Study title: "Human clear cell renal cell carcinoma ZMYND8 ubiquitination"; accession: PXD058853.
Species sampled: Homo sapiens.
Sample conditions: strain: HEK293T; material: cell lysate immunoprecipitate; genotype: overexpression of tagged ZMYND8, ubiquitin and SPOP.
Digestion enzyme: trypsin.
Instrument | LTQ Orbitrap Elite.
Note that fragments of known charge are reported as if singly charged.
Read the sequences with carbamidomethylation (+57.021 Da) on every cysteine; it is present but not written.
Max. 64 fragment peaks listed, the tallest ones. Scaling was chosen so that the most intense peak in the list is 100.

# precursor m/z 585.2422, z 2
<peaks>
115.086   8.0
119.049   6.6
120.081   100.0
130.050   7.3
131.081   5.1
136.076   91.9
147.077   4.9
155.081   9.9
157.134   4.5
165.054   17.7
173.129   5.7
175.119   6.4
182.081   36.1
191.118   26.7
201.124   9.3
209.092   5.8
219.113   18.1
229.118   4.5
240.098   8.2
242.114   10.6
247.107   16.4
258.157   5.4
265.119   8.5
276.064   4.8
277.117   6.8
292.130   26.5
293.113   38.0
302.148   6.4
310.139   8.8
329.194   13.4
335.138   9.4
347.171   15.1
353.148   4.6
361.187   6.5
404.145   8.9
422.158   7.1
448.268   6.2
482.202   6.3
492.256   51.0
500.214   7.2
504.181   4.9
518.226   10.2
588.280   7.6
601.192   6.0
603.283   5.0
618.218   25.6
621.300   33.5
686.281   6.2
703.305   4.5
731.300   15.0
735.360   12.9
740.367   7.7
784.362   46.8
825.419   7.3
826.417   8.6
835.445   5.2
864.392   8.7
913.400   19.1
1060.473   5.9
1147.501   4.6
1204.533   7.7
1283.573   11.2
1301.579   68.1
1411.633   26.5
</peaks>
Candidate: IDCDNLEQY 0.99
Modifications: only the fixed ones
Calculated mass: 1168.4707 Da
Precursor error: -0.7 ppm
Matched intensity: 28%
Bond coverage: 6 of 8
From protein: ATP-dependent RNA helicase DDX1 (DDX1, Q92499)
Protein positions: 517-525
Specificity: one end was not made by the enzyme
Peak assignments: 136.076 = imm. Y, 182.081 = y1, 201.124 = a2, 229.118 = b2, 292.130 = y2-H2O, 293.113 = y2-NH3, 310.139 = y2, 422.158 = y3-NH3, 504.181 = b4, 601.192 = b5-NH3, 618.218 = b5, 703.305 = a6, 731.300 = b6